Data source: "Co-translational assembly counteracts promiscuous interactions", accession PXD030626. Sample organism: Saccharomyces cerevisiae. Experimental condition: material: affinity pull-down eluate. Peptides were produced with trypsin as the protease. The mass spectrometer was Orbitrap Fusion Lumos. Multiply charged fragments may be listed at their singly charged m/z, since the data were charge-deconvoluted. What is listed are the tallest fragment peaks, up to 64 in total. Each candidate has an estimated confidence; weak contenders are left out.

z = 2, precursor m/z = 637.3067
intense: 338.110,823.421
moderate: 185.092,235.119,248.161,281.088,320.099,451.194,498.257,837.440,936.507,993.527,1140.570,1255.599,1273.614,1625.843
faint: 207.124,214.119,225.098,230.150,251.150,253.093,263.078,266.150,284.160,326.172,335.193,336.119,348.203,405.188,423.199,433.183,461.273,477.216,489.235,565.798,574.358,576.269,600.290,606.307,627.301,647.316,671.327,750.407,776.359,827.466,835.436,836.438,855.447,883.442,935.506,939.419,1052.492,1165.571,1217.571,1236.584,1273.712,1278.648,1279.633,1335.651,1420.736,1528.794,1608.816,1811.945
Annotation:
y2-H2O	230.15
y2	248.16
a2	253.09
b2-H2O	263.08
b2	281.09
b3-H2O	320.10
internal PVE	326.17
y3	335.19
b3	338.11
a4	423.20
b4-H2O	433.18
b4	451.19
internal PVEY	489.24
y4	498.26
y10²⁺	565.80
internal PVEYS	576.27
y5	627.30
b6	647.32
b7	776.36
y7	823.42
y8	936.51
b8	939.42
y9	993.53
precursor	1273.61
Proposed sequence: [Formyl]-DHGLPVEYSTK
ID confidence: 0.85
Runners-up: anything else [0.15]
Precursor mass error: +0.2 ppm | Bonds covered: 8 of 10 | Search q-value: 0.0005 | Protein: Nucleoporin NIC96 (NIC96, P34077) | Precursor neutral mass: 1272.599 Da | Stretches of unproven order: P5-V6, T10-K11